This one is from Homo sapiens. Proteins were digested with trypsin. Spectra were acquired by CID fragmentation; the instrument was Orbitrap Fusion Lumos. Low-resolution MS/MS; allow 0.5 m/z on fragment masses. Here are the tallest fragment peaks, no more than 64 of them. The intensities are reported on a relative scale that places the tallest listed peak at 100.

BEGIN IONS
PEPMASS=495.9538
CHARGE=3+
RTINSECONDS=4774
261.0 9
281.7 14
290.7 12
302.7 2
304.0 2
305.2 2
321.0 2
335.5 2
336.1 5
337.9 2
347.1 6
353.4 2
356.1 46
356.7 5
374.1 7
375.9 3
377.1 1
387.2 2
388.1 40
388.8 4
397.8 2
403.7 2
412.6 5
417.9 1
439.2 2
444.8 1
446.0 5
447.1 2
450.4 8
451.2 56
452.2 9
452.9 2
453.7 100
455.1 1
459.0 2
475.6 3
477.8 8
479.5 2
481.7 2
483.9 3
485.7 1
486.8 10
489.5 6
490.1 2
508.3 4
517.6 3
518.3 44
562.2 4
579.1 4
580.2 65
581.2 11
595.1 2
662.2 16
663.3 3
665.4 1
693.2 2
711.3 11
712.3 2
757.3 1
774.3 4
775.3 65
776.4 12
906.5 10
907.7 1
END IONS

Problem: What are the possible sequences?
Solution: (tmtpro)-VEEIMEK(tmtpro)
How sure: highly likely

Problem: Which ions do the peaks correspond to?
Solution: 453.7 is b5 2+; 580.2 is y2; 775.3 is b4; 451.2 is y1; 356.1 is y3 2+; 518.3 is b6 2+; 388.1 is b4 2+; 662.2 is b3; 290.7 is y2 2+; 776.4 is b4 M+1; 711.3 is y3; 581.2 is y2 M+1; 906.5 is b5; 452.2 is y1 M+1; 412.6 is y4 2+; 562.2 is y2-H2O; 663.3 is b3 M+1; 712.3 is y3 M+1; 907.7 is b5 M+1